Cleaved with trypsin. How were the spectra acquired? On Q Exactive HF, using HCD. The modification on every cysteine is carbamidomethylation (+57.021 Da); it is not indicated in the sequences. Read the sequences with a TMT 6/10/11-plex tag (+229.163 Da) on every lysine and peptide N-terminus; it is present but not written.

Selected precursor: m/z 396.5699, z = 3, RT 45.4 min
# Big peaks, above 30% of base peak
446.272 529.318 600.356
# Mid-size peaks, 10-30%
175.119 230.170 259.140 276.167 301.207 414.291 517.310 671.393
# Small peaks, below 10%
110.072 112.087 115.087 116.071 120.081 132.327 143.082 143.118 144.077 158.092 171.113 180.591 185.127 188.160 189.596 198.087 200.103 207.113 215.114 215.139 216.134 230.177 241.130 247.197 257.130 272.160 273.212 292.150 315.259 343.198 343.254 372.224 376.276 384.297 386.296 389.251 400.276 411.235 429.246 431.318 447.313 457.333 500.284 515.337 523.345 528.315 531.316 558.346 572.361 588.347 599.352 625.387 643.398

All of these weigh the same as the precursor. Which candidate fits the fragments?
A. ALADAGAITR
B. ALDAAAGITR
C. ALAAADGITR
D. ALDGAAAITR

B fits best. How many b and y ions does each candidate match? 9 for A, 11 for B, 6 for C and 7 for D.

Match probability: 99%
Annotated peaks:
| m/z | ion |
|---|---|
| 112.087 | R-NH3 immonium |
| 115.087 | internal AA-CO |
| 143.082 | internal AA |
| 143.118 | internal GI-CO |
| 158.092 | y1-NH3 |
| 171.113 | internal GI |
| 175.119 | y1 |
| 200.103 | internal AAG |
| 215.139 | internal IT |
| 230.170 | intact tag |
| 259.140 | y2-NH3 |
| 272.160 | internal GIT |
| 273.212 | a1 |
| 276.167 | y2 |
| 301.207 | b1 |
| 343.198 | internal AGIT |
| 372.224 | y3-NH3 |
| 386.296 | a2 |
| 389.251 | y3 |
| 414.291 | b2 |
| 429.246 | y4-NH3 |
| 446.272 | y4 |
| 500.284 | y5-NH3 |
| 517.310 | y5 |
| 529.318 | b3 |
| 572.361 | a4 |
| 588.347 | y6 |
| 600.356 | b4 |
| 643.398 | a5 |
| 671.393 | b5 |